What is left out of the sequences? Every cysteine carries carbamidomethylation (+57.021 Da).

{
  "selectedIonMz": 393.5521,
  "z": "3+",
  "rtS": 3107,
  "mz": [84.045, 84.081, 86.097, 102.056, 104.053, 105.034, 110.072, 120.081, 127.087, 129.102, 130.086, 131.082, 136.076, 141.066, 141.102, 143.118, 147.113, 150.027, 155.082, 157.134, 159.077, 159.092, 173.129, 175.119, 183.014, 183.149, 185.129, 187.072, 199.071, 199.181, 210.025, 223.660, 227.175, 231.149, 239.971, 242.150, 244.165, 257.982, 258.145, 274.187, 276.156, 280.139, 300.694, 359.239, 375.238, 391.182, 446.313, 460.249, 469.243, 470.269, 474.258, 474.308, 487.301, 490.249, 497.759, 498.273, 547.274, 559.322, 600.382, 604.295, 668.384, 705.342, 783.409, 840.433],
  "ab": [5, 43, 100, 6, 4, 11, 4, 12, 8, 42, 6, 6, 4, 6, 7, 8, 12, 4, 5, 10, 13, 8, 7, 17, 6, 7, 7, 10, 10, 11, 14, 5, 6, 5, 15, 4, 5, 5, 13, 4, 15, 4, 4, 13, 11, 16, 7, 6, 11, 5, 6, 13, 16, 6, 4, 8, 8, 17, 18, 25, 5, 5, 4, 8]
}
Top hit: KVFVTGGVDEK, 0.99
Modifications: none
Formula: C53H87N13O17
Precursor error: +0.2 ppm
Bonds covered: 8 of 10
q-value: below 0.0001
Precursor neutral mass: 1177.634 Da
Order not fixed by the main ion series: K1-F3
Peak labels: 84.045: Imm-E-H2O, 84.081: Imm-K-NH3, 102.056: Imm-E, 120.081: Imm-F, 129.102: y1-H2O, 130.086: y1-NH3, 147.113: y1, 258.145: y2-H2O, 276.156: y2, 375.238: b3, 391.182: y3, 446.313: a4, 474.308: b4, 490.249: y4, 547.274: y5, 604.295: y6, 705.342: y7

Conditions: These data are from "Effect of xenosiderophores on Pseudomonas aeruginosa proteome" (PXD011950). Biological source: Pseudomonas aeruginosa PAO1. Experimental condition: strain: PAO1; material: cell lysate; medium: iron-starvation medium. The digestion used trypsin. What were the spectra measured on? Q Exactive.